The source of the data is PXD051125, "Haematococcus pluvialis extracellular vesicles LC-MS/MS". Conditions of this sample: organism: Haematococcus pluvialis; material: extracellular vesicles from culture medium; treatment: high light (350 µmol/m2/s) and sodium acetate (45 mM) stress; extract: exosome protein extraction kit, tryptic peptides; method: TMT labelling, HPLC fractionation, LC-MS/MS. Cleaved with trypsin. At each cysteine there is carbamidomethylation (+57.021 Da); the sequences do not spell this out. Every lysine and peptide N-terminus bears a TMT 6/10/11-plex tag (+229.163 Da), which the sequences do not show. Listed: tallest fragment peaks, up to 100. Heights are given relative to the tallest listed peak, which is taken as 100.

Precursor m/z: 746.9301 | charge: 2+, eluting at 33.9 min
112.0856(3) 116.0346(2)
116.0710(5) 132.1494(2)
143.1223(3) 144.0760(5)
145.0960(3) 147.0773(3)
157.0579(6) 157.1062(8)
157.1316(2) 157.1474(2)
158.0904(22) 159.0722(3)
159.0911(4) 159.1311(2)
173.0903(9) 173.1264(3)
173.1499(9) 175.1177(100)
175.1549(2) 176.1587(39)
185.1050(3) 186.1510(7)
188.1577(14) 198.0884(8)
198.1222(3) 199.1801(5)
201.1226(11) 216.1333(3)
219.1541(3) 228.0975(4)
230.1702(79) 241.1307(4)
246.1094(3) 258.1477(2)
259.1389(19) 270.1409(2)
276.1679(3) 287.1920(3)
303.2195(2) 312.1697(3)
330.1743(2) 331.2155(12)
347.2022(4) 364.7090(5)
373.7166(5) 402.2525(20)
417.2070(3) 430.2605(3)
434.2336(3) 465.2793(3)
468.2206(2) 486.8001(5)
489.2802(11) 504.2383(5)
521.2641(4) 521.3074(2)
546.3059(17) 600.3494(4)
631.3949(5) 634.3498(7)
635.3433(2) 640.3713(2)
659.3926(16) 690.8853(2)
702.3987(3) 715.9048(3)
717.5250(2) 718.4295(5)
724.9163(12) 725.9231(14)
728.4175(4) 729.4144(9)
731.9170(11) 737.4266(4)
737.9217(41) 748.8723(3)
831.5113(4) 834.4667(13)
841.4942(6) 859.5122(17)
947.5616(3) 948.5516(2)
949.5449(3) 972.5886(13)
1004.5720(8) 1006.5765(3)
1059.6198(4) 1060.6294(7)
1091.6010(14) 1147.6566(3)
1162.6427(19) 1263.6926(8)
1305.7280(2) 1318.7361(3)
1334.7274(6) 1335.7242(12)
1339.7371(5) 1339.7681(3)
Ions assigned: [(175.12, "y1"), (276.17, "y2"), (347.20, "y3"), (434.23, "y4"), (521.26, "y5"), (634.35, "y6"), (834.47, "y8"), (947.56, "y9"), (1004.57, "y10"), (1091.60, "y11"), (1162.64, "y12"), (331.22, "b1"), (402.25, "b2"), (489.28, "b3"), (546.31, "b4"), (659.39, "b5"), (859.51, "b7"), (972.59, "b8"), (1059.62, "b9"), (1318.74, "b12"), (157.11, "y1-H2O"), (158.09, "y1-NH3"), (259.14, "y2-NH3"), (330.17, "y3-NH3"), (417.21, "y4-NH3"), (504.24, "y5-NH3"), (729.41, "y7-H2O"), (465.28, "y9-H2O(2+)"), (728.42, "b6-H2O"), (841.49, "b7-H2O"), (303.22, "a1"), (631.39, "a5"), (831.51, "a7"), (737.92, "precursor-H2O(2+)"), (145.10, "internal AT-CO"), (173.09, "internal AT"), (173.13, "internal IS-CO"), (201.12, "internal IS"), (228.10, "internal SSA-H2O"), (246.11, "internal SSA"), (112.09, "imm R-NH3"), (230.17, "cleaved tag")]
ID: TASGISLISSATR, confident, 99%
Molecular formula: C60[13C]4H114N17[15N]O22
Calculated monoisotopic mass: 1491.8460 Da
Matched intensity: 65%
Backbone bonds with an ion: 11 of 12
Protein match: Uncharacterized protein (HaLaN_15440, A0A699ZHS1)
Location: 63-75
Precursor neutral mass: 1491.846 Da